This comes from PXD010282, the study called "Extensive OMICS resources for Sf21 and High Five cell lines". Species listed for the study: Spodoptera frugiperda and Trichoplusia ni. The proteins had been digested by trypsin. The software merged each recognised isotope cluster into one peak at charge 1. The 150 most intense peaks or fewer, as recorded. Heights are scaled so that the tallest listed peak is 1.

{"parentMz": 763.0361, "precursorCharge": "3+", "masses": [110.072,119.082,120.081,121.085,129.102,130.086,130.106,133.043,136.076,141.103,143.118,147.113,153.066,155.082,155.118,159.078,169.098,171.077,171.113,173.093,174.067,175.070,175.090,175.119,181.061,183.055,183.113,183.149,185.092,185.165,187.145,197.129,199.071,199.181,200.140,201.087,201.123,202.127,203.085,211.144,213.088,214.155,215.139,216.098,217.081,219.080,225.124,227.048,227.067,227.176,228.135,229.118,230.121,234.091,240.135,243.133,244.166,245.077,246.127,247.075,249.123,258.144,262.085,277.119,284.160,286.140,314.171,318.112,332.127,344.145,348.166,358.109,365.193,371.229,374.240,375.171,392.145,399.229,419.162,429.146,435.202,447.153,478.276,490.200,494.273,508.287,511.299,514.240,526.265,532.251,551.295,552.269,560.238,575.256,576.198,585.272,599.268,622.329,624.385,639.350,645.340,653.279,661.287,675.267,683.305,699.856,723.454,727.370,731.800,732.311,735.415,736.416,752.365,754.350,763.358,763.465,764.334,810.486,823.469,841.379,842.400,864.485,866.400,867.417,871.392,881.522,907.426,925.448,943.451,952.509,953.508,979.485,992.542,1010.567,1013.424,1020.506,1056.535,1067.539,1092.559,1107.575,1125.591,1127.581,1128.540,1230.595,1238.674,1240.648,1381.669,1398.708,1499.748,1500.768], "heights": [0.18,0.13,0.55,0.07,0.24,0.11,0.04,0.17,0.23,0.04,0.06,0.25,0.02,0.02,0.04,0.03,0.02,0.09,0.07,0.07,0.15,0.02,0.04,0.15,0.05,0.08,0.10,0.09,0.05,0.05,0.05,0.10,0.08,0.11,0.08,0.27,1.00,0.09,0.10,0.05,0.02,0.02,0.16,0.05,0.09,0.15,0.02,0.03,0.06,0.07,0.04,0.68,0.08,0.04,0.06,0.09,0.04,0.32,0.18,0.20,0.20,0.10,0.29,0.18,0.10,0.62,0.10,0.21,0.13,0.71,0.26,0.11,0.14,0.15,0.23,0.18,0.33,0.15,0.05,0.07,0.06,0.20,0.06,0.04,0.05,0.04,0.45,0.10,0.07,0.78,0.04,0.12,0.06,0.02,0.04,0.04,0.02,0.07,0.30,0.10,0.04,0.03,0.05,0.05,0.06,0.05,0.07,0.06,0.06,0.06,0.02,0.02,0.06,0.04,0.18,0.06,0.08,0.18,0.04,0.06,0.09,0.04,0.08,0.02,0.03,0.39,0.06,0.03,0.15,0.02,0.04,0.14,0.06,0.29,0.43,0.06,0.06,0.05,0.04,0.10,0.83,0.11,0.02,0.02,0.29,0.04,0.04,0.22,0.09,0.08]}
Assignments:
y1+ +K: 147.11
y3+ +NI: 374.24
y4+ +H: 511.30
y5+ +L: 624.39
y6+ +V: 723.45
y7+ +S: 810.49
y8+ +A: 881.52
y9+ +E: 1010.57
y10+ +N[Deamidated]: 1125.59
y11+ +L: 1238.67
y12+ +C[Carbamidomethyl]: 1398.71
y12++: 699.86
y13+ +T: 1499.75
b2+ +VE: 229.12
b3+ +D: 344.15
b6+ +MAE: 675.27
y1-H2O+: 129.10
y1-NH3+: 130.09
y4-NH3+: 494.27
y10-H2O+: 1107.58
y12-NH3+: 1381.67
b8-H2O+: 871.39
a2+: 201.12
internal ASV-H2O: 240.14
internal ASV: 258.14
internal AEL: 314.17
internal DMA: 318.11
internal MAE: 332.13
internal LHN: 365.19
internal ASVL: 371.23
internal LTC[Carbamidomethyl]: 375.17
internal EDMA: 447.15
internal LHNI: 478.28
internal TC[Carbamidomethyl]LN[Deamidated]: 490.20
imm. H: 110.07
imm. C(cam): 133.04
y1-H2O+ 13C: 130.11
a2+ 13C: 202.13
b2+ 13C: 230.12
Hits:
1) VEDMAELTC[Carbamidomethyl]LN[Deamidated]EASVLHNIK, probability 99%
PTMs: carbamidomethylation on C9 and deamidation on N11
Chemical formula: C96H159N25O35S2
Mass error: -0.3 ppm
Share of listed intensity explained: 43%
Observed mass: 2286.086 Da